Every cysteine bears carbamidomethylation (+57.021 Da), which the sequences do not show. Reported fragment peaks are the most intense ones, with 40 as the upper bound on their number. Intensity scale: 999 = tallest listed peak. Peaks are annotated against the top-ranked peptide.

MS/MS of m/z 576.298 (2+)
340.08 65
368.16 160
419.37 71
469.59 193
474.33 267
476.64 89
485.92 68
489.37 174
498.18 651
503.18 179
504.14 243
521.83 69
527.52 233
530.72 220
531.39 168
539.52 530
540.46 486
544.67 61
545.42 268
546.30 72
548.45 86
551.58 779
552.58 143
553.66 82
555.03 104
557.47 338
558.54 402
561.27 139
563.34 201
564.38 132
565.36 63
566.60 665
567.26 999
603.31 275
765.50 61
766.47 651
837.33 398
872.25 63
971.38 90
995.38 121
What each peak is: y4+ 474.33 | y5+ +E 603.31 | y6+ +Y 766.47 | y7+ +A 837.33 | y7++ 419.37 | y9+ +GT 995.38 | y9++ 498.18 | b9+ 872.25 | b10+ +V 971.38 | y9-H2O++ 489.37 | b5-H2O+ 368.16 | b6-H2O+ 531.39 | parent-H2O++ 567.26
Interpretation: GVGTAYEGHVR(+6)
How sure: secure, 99%
Modifications: a heavy SILAC label on R11
Formula: C43[13C]6H76N16O16
Calculated monoisotopic mass: 1150.5826 Da
Explained intensity: 41%
Bond coverage: 7 of 10
From protein: Serine/threonine-protein kinase MRCK alpha (Cdc42bpa, Q3UU96)
Position in protein: 1067-1077
Precursor neutral mass: 1150.581 Da

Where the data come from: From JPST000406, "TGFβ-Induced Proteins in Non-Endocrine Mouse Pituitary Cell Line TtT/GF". Organism: Mus musculus. Sample conditions: strain: TtT/GF; material: cultured cells; silac mix: vehicle (light) and TGFβ (heavy); fraction: fraction 16. Digestion protease: trypsin. The mass spectrometer was LTQ Orbitrap. Fragments were measured at unit resolution, so match them within 0.5 m/z.